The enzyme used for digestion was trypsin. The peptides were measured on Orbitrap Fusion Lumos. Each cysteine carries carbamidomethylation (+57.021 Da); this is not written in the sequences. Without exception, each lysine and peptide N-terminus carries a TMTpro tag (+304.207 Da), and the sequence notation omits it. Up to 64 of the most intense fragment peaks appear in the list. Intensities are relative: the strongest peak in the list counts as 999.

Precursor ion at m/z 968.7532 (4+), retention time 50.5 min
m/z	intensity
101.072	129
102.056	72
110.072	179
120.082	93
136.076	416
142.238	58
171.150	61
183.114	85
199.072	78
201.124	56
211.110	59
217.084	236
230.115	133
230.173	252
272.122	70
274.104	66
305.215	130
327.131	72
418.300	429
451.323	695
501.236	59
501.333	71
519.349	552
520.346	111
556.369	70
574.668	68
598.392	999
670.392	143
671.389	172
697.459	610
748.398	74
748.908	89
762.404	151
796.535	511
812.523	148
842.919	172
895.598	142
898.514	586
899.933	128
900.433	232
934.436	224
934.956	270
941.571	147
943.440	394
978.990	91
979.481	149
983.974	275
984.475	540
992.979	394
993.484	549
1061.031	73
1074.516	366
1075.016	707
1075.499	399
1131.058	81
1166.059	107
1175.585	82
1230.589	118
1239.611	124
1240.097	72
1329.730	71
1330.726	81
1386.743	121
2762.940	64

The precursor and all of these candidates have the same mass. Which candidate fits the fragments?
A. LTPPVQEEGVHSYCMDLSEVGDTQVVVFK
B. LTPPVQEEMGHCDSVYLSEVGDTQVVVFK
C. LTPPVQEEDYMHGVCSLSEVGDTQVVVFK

Choice B, LTPPVQEEMGHCDSVYLSEVGDTQVVVFK. Matching b and y ions: 10 for A, 16 for B and 10 for C.

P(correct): 0.98
Explained peaks:
- 101.072: immonium Q
- 102.056: immonium E
- 110.072: immonium H
- 120.082: immonium F
- 136.076: immonium Y
- 183.114: internal-LS-H2O
- 199.072: internal-SE-H2O
- 201.124: internal-LS
- 217.084: internal-SE
- 230.115: internal-TQ
- 274.104: internal-GDT
- 305.215: cleaved tag
- 418.300: b1
- 451.323: y1
- 501.333: b2-H2O
- 519.349: b2
- 598.392: y2
- 697.459: y3
- 762.404: b11++
- 796.535: y4
- 812.523: b5
- 895.598: y5
- 899.933: b13++
- 900.433: b13++ isotope
- 934.436: b14-H2O++
- 943.440: b14++
- 983.974: b15-H2O++
- 984.475: b15-NH3++
- 992.979: b15++
- 993.484: b15++ isotope
- 1074.516: b16++
- 1075.016: b16++ isotope
- 1131.058: b17++
- 1166.059: b18-NH3++
- 1230.589: b19-NH3++
- 1329.730: b9
- 1330.726: b9 isotope
- 1386.743: b10